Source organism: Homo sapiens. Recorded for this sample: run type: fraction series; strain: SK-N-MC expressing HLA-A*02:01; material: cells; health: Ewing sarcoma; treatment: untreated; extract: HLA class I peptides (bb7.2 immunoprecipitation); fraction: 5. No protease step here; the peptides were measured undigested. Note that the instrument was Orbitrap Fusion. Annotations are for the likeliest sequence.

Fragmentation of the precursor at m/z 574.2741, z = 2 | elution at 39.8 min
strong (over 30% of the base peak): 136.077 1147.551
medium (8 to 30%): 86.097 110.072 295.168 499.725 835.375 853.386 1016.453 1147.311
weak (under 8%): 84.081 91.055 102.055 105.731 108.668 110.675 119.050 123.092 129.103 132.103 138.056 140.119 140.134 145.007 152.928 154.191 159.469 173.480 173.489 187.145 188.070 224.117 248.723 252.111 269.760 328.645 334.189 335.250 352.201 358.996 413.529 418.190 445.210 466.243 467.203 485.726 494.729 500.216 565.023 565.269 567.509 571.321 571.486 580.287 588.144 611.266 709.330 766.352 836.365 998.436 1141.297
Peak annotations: 132.10 -> y1 +L, 295.17 -> y2 +Y, 352.20 -> b3 +TLH, 466.24 -> b4 +N, 580.29 -> b5 +N, 709.33 -> b6 +E, 766.35 -> b7 +G, 853.39 -> b8 +S, 1016.45 -> b9 +Y, 334.19 -> b3-H2O, 835.38 -> b8-H2O, 836.37 -> b8-NH3, 418.19 -> b8-H2O(2+), 998.44 -> b9-H2O, 499.73 -> b9-H2O(2+), 500.22 -> b9-NH3(2+), 187.15 -> a2, 565.27 -> precursor-H2O(2+), 1147.55 -> precursor, 224.12 -> internal-HN-CO, 252.11 -> internal-HN, 86.10 -> L/I immonium, 102.06 -> E immonium, 110.07 -> H immonium, 136.08 -> Y immonium
Leading candidate: TLHNNEGSYL [99%]
Mods: none; Calculated mass: 1146.5306 Da; Intensity explained: 77%; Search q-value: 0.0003; Observed mass: 1146.534 Da